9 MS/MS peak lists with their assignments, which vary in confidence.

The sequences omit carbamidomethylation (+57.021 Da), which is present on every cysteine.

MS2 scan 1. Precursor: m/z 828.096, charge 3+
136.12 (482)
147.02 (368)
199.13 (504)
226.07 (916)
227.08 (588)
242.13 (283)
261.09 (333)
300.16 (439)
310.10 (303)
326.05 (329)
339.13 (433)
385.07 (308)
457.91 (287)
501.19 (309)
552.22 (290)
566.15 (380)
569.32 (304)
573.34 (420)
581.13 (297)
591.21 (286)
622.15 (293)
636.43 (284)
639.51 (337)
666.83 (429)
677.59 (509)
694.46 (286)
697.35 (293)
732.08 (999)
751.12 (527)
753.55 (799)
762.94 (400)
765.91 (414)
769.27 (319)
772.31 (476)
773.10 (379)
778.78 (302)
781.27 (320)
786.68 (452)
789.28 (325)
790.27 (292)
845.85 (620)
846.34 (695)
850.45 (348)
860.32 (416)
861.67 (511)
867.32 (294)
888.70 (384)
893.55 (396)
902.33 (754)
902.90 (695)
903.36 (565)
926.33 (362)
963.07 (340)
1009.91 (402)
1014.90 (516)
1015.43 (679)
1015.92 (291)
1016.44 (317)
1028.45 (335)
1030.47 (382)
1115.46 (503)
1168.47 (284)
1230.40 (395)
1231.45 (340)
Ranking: no confident match

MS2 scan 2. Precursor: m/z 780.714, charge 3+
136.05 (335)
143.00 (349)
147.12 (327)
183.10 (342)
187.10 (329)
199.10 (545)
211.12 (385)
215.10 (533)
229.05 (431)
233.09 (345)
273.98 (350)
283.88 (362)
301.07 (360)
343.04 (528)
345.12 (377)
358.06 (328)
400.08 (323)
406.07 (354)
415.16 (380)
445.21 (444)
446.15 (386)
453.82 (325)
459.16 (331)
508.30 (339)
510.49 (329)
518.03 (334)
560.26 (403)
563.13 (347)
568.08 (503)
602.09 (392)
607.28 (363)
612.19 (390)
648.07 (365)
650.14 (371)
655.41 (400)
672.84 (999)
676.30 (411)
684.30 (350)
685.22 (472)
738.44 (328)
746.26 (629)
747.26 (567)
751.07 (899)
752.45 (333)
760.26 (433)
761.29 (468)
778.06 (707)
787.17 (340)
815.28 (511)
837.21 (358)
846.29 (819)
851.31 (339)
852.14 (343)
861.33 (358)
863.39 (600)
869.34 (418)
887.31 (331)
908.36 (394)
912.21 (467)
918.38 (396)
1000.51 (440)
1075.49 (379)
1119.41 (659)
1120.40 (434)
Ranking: unassigned

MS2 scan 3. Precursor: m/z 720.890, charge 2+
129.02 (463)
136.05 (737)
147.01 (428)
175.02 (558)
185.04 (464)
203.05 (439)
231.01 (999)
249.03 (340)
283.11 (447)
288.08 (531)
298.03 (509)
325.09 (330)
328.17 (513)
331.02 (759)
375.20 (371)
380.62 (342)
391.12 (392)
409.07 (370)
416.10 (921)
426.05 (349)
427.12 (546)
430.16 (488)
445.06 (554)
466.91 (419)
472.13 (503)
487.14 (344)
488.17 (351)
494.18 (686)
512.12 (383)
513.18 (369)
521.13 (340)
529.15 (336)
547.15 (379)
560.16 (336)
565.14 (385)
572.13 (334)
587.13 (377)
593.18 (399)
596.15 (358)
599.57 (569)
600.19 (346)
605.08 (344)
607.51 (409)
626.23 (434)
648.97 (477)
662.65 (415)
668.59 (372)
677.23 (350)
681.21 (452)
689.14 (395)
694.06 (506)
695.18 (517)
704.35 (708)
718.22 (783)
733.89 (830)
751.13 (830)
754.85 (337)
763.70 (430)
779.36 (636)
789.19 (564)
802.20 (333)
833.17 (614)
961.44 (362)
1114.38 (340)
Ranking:
#1 SAYSAAIALVYPSK: 0.80
#2 other: 0.20
Peak identities: Y immonium at 136.05 | y1 at 147.01 | y3 at 331.02 | b4-H2O at 391.12 | b4 at 409.07 | y4 at 494.18 | y5 at 593.18 | y9 at 961.44

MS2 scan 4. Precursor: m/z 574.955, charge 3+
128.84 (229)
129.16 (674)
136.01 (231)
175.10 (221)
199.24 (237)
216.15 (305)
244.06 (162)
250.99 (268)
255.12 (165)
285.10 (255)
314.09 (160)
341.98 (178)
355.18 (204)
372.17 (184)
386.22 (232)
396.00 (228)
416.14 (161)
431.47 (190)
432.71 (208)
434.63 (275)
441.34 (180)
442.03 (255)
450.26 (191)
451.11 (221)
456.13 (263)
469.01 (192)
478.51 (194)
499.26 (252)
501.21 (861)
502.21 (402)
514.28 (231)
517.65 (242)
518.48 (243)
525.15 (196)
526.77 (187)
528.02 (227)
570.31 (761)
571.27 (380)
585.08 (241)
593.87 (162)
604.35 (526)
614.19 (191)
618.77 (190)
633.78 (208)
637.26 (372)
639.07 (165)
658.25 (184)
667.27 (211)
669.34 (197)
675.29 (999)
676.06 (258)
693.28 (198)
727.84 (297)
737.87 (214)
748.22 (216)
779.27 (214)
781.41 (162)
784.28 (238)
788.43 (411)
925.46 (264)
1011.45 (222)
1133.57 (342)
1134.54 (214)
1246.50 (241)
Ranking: not identified

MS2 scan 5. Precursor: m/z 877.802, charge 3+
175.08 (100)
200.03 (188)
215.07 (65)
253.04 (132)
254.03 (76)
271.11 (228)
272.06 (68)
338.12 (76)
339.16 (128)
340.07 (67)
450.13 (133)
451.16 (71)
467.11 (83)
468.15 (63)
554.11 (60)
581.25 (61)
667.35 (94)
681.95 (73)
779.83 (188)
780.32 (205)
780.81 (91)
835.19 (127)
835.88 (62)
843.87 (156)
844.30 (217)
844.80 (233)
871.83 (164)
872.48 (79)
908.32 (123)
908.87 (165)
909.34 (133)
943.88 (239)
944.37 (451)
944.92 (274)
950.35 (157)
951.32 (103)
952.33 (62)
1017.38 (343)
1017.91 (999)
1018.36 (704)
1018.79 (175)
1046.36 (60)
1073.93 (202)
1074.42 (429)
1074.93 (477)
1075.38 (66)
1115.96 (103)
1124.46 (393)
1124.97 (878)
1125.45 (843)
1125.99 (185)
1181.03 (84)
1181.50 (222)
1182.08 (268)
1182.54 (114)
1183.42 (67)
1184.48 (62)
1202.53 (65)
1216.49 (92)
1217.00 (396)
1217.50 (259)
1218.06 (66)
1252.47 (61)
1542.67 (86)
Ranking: no confident match

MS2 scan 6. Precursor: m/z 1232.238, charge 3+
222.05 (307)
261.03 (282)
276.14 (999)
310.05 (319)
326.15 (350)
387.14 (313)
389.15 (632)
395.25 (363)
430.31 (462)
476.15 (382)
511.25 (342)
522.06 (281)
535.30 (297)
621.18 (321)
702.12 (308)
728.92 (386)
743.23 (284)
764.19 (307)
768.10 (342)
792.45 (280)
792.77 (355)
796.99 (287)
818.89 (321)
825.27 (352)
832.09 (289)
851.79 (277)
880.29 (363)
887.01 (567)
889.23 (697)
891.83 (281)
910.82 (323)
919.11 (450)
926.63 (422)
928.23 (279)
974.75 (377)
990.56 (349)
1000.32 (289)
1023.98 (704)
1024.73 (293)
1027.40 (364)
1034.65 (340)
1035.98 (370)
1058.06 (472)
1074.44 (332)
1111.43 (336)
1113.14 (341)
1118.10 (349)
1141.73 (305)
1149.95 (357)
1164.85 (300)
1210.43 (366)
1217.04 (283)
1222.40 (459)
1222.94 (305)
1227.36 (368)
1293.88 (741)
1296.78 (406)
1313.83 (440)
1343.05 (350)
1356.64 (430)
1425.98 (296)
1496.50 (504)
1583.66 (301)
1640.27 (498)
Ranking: no reliable match

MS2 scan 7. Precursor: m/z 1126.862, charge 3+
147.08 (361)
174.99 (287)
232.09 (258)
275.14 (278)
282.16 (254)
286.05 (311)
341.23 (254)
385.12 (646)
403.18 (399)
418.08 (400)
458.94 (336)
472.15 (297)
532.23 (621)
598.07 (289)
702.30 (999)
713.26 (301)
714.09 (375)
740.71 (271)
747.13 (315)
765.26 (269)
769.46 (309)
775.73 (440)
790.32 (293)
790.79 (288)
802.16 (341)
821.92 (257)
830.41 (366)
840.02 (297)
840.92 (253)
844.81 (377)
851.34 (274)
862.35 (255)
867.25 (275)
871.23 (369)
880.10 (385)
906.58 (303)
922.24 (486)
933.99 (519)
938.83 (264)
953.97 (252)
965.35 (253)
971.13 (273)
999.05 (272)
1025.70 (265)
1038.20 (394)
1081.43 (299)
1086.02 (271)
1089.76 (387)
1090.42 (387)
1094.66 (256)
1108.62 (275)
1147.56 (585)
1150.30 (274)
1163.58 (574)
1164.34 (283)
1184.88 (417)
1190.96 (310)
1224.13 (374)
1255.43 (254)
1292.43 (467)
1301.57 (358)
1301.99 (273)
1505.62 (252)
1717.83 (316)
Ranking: none found

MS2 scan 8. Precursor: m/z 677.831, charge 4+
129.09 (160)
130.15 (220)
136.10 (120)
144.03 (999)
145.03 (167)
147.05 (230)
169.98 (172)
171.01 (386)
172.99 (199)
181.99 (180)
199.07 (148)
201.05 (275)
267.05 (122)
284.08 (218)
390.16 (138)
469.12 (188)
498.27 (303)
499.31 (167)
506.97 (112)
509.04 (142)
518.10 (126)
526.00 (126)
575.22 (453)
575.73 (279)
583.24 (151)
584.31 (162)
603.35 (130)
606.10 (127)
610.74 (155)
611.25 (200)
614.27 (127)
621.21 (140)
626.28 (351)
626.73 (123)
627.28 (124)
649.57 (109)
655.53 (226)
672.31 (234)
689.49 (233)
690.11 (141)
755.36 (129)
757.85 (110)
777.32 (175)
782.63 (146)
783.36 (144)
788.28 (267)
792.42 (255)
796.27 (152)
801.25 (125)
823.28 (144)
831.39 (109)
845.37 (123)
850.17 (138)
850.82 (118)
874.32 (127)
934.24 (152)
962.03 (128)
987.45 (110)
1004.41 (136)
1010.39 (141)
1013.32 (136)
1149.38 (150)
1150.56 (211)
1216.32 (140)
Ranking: unknown

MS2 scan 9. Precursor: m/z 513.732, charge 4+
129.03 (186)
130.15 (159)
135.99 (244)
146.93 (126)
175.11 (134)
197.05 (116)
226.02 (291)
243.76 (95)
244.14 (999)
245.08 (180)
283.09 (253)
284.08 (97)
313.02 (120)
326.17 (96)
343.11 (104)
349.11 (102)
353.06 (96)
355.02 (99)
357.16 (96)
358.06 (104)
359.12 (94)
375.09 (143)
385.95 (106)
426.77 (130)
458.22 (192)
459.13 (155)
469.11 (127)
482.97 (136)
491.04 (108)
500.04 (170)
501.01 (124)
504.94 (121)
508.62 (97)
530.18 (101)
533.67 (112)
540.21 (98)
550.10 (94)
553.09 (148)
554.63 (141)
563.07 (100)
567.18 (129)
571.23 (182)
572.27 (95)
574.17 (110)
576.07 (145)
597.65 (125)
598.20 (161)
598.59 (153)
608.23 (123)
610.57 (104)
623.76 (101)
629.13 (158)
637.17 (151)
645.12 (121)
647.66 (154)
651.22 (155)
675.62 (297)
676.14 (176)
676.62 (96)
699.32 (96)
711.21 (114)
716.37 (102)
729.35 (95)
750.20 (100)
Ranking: no reliable match

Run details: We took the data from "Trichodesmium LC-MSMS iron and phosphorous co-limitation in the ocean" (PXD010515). Biological source: Trichodesmium erythraeum IMS101. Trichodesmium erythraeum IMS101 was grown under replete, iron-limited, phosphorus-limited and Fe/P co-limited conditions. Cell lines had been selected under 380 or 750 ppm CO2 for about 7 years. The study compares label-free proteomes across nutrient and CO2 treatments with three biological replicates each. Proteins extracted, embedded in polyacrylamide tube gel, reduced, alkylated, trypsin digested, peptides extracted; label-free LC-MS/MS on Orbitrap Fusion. Protein cleavage by trypsin. The mass spectrometer was Orbitrap Fusion. Fragment m/z values are accurate only to about 0.5.